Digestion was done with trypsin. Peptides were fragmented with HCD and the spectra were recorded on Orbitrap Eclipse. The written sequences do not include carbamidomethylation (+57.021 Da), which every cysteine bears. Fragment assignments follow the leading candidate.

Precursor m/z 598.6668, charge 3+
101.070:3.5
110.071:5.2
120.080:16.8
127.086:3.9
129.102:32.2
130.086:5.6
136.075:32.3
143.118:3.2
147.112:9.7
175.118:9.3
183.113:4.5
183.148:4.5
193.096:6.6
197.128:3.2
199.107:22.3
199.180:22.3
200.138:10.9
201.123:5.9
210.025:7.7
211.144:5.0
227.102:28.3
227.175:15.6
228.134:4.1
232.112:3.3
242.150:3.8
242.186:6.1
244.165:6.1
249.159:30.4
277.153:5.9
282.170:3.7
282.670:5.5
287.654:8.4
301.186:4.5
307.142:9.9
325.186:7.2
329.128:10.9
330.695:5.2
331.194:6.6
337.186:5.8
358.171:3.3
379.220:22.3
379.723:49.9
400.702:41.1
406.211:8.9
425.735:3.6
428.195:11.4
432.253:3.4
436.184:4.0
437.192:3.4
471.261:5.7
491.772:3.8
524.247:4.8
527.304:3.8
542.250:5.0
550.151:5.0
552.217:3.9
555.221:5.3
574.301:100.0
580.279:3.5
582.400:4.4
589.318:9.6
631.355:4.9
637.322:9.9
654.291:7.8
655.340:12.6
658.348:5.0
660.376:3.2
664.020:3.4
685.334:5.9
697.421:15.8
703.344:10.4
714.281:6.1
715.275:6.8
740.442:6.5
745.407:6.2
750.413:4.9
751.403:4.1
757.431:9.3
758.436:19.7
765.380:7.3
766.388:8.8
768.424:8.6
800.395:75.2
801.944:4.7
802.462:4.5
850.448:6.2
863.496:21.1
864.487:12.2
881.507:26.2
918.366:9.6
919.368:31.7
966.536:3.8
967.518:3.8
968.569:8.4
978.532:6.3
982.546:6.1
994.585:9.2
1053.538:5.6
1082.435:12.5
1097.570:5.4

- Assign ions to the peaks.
  y1 at 147.11, y3 at 406.21, y5 at 574.30, y5++ at 287.65, y6 at 703.34, y7 at 800.40, y7++ at 400.70, y10 at 1097.57, b2 at 227.18, b5 at 582.40, b6 at 697.42, b8 at 881.51, b9 at 994.59, y1-H2O at 129.10, y1-NH3 at 130.09, y6-H2O at 685.33, b8-H2O at 863.50, b8-NH3 at 864.49, b8-H2O++ at 432.25, b14-NH3++ at 766.39, a2 at 199.18, internal PAC at 329.13, internal KND at 358.17, internal PACV at 428.20, internal PEPAC at 555.22, internal PEPACV at 654.29

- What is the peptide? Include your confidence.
  1. IIIKNDPSLPEPACVK (confidence 99%)

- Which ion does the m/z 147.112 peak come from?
  The ion y1 gives the peak at m/z 147.112; it corresponds to the last residue (K), charge 1+.

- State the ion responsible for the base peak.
  At m/z 574.301 the ion is y5, which denotes the last 5 residues (PACVK), charge 1+.

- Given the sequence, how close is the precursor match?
  The m/z should be 598.6658 in theory, so the error is +1.6 ppm.

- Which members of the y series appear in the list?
  y1, y3, y5, y6, y7 and y10.